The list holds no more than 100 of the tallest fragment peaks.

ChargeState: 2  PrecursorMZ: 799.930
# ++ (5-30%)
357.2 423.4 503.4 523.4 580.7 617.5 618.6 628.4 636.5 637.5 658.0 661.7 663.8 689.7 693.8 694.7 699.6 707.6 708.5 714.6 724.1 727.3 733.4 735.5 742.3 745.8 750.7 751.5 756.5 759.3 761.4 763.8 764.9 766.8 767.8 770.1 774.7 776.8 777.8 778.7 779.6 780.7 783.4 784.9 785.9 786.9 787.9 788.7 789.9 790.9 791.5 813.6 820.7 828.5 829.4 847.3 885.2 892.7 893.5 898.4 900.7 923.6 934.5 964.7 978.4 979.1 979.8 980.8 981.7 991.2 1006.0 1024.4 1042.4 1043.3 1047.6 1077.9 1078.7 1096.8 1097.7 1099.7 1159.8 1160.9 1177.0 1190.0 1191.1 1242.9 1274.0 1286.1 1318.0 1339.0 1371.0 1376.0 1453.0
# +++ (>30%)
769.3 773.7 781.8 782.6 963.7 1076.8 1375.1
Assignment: SHGQILAINEIFEK, 99%
Chemical formula: C72H115N19O22
Protein match: 60S ribosomal protein L18a (SELMODRAFT_227198, D8QN40)
Protein's organism: Selaginella moellendorffii
Peak labels: 423.4 y3 | 523.4 b5 | 636.5 b6 | 637.5 b6 isotope | 689.7 b7-H2O | 707.6 b7 | 708.5 b7 isotope | 779.6 y6 | 780.7 y6 isotope | 820.7 b8 | 892.7 y7 | 893.5 y7 isotope | 934.5 b9 | 963.7 y8 | 964.7 y8 isotope | 1076.8 y9 | 1077.9 y9 isotope | 1159.8 b11-NH3 | 1160.9 b11-NH3 isotope | 1190.0 y10 | 1191.1 y10 isotope | 1318.0 y11 | 1375.1 y12 | 1376.0 y12 isotope | 1453.0 b13

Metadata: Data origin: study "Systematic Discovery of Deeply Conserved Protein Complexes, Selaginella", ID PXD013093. The sample under study is from Selaginella moellendorffii. Experimental condition: run type: fraction series; material: green tissue; extract: native protein extract, size exclusion chromatography; fraction: SEC fraction 06. The proteins were cleaved with trypsin. Mass spectrometer: Orbitrap Fusion Lumos. Fragment m/z values are accurate only to about 0.5.